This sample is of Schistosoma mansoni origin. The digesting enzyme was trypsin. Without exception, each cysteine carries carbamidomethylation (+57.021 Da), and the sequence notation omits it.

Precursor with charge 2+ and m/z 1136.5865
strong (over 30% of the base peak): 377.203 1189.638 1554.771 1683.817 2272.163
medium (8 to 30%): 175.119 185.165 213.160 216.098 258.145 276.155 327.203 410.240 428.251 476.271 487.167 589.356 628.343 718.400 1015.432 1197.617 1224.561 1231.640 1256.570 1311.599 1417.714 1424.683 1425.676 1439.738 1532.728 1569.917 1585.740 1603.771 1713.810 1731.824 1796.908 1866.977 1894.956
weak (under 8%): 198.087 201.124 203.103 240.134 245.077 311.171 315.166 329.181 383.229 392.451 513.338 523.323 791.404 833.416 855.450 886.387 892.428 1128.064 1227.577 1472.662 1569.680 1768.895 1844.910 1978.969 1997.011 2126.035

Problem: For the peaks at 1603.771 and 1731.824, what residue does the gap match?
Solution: Subtraction gives 128.053, which matches the residue mass of glutamine (Q) (128.059).

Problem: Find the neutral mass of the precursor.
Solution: 2271.158 Da, where the mass equals 2 times (m/z − 1.00728).

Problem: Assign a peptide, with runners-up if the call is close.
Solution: {"LVNTLQADADRLEDELVTEK": "99%"}

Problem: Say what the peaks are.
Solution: y2 at 276.155; y3 at 377.203; y4 at 476.271; y5 at 589.356; y6 at 718.400; y7 at 833.416; y10 at 1231.640; y12 at 1417.714; y13 at 1532.728; y14 at 1603.771; y15 at 1731.824; y16 at 1844.910; b2 at 213.160; b3 at 327.203; b4 at 428.251; b8 at 855.450; b11 at 1197.617; b13 at 1439.738; b14 at 1554.771; b15 at 1683.817; b16 at 1796.908; b18 at 1997.011; b19 at 2126.035; y2-H2O at 258.145; y14-H2O at 1585.740; y15-H2O at 1713.810; b4-H2O at 410.240; b5-H2O at 523.323; b18-H2O at 1978.969; a2 at 185.165; a16 at 1768.895; precursor-NH3^2 at 1128.064; precursor at 2272.163; NT-H2O internal at 198.087; VT internal at 201.124; NT internal at 216.098; ED internal at 245.077; NTL-H2O internal at 311.171; VNT internal at 315.166; NTL internal at 329.181

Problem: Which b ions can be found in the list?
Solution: b2, b3, b4, b8, b11, b13, b14, b15, b16, b18 and b19.

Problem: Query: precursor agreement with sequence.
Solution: The theoretical value, m/z 1136.5870, yields a relative error of -0.4 ppm.

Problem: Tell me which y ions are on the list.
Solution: y2, y3, y4, y5, y6, y7, y10, y12, y13, y14, y15 and y16.

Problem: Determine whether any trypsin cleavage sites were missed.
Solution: 1 (after R11).